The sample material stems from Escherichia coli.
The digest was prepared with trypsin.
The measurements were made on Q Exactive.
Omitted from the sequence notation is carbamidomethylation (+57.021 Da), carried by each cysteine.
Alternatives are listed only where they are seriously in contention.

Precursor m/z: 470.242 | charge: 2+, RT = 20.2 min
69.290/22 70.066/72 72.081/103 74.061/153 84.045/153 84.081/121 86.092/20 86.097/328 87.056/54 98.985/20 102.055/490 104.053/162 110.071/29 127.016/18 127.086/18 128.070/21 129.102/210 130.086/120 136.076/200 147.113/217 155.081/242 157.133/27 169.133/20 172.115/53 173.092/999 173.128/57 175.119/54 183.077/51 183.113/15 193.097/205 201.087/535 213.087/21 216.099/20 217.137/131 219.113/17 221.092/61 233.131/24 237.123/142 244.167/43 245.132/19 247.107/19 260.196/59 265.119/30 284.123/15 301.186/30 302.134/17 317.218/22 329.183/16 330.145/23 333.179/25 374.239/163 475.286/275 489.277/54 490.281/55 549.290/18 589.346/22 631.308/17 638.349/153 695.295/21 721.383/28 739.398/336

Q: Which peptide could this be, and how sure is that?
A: AETYTGGLK
Estimated confidence: 0.99

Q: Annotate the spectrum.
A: 74.061 -> imm T; 84.045 -> imm E-H2O; 84.081 -> imm K-NH3; 86.097 -> imm L/I; 102.055 -> imm E; 129.102 -> y1-H2O; 130.086 -> y1-NH3; 136.076 -> imm Y; 147.113 -> y1; 173.092 -> a2; 183.077 -> b2-H2O; 201.087 -> b2; 216.099 -> int(TGG); 237.123 -> int(TY-CO); 247.107 -> int(TY-H2O); 260.196 -> y2; 265.119 -> int(TY); 284.123 -> b3-H2O; 302.134 -> b3; 317.218 -> y3; 329.183 -> int(TGGL); 374.239 -> y4; 475.286 -> y5; 638.349 -> y6; 721.383 -> y7-H2O; 739.398 -> y7